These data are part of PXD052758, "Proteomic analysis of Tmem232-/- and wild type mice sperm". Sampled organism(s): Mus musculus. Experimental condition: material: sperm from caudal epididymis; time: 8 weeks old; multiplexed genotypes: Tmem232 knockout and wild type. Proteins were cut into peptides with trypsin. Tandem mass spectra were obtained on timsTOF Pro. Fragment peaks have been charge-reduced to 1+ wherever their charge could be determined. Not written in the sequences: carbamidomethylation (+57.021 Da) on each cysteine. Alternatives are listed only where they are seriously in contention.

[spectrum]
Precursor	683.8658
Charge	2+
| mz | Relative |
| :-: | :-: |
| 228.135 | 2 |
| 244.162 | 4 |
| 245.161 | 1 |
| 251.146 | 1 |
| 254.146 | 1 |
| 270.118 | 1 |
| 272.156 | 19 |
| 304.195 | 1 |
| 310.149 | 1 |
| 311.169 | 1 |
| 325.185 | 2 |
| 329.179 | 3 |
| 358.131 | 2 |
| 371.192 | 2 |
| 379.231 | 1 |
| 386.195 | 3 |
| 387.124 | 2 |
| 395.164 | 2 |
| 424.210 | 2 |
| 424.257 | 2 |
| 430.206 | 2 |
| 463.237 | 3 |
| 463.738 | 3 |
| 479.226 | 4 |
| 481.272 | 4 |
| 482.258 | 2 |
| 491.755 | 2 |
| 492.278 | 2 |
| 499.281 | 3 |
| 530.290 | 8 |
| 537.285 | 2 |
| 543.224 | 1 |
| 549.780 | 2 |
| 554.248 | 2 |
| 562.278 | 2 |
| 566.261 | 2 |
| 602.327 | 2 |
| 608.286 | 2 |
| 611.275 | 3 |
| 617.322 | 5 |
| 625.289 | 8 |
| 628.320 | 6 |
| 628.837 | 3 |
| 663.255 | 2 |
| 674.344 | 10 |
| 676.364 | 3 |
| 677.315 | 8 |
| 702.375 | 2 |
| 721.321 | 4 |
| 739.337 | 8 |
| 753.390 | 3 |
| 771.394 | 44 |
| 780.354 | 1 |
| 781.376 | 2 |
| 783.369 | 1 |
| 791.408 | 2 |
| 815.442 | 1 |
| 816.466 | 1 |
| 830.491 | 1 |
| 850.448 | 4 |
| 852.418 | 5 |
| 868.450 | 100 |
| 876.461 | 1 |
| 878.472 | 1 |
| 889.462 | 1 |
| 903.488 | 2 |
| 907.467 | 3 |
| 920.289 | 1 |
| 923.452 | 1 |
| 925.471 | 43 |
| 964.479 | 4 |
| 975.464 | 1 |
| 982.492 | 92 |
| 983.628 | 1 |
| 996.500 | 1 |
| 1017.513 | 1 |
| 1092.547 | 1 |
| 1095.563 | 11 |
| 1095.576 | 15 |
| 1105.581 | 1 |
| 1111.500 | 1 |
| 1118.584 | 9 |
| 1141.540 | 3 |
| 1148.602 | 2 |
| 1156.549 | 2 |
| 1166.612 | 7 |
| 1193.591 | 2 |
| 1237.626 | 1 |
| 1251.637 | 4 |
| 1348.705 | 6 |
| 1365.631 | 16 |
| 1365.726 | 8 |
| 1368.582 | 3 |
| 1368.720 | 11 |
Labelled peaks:
mz,ion
228.135,int. LGG
244.162,y2
254.146,b3-H2O
272.156,b3
325.185,int. LGGP
424.257,b5-H2O
463.237,y11++
463.738,y11++ iso1
481.272,b6-H2O
491.755,y12++
499.281,b6
530.290,y6
617.322,y7
674.344,y8
753.390,y9-H2O
771.394,y9
850.448,y10-H2O
868.450,y10
876.461,b11-H2O
907.467,y11-H2O
925.471,y11
964.479,y12-H2O
982.492,y12
1095.576,y13
1148.602,y14-H2O
1166.612,y14
Best match: SIALGGPPGSGTGAPK, probability 0.99
Molecular formula: C59H99N17O20
Share of listed intensity explained: 65%
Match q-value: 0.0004
Protein: Epididymis-specific alpha-mannosidase (Man2b2, O54782)
Protein's organism: Mus musculus
Peptide ends: one end was not made by the enzyme